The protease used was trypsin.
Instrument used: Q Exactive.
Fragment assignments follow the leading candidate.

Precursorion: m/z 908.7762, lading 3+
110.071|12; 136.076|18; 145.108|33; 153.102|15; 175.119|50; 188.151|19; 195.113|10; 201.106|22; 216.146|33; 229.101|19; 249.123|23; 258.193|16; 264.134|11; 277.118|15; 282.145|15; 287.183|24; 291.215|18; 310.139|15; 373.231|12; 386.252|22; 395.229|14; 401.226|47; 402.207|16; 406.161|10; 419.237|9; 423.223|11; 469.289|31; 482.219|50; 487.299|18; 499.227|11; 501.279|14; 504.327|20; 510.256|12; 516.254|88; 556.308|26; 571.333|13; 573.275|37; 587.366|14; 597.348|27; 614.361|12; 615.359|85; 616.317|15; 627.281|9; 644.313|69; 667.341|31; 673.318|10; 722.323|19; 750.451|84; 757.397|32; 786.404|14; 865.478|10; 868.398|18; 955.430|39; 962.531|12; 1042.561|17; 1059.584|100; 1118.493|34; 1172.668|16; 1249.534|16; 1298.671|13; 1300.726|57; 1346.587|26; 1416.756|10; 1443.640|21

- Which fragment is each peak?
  {"136.076": "Y immonium", "145.108": "intact tag", "175.119": "y1", "258.193": "b1", "264.134": "PPS-H2O internal", "282.145": "PPS internal", "386.252": "b2", "395.229": "PPSL internal", "469.289": "b3-H2O", "482.219": "y3", "487.299": "b3", "587.366": "a4", "597.348": "b4-H2O", "615.359": "b4", "722.323": "y12++", "868.398": "y7", "955.430": "y8", "1118.493": "y9", "1249.534": "y10", "1346.587": "y11", "1443.640": "y12"}

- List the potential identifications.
  [iTRAQ4plex]-LQTQPPSLSGQPPMYSGTLDC[Carbamidomethyl]FR, firm

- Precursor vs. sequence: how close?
  The deviation from the calculated m/z of 908.7796 is -3.7 ppm.

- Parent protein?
  Mitochondrial carnitine/acylcarnitine carrier protein (Slc25a20, Q9Z2Z6), residues 38 to 60.

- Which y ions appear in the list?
  y1, y3, y7, y8, y9, y10, y11 and y12.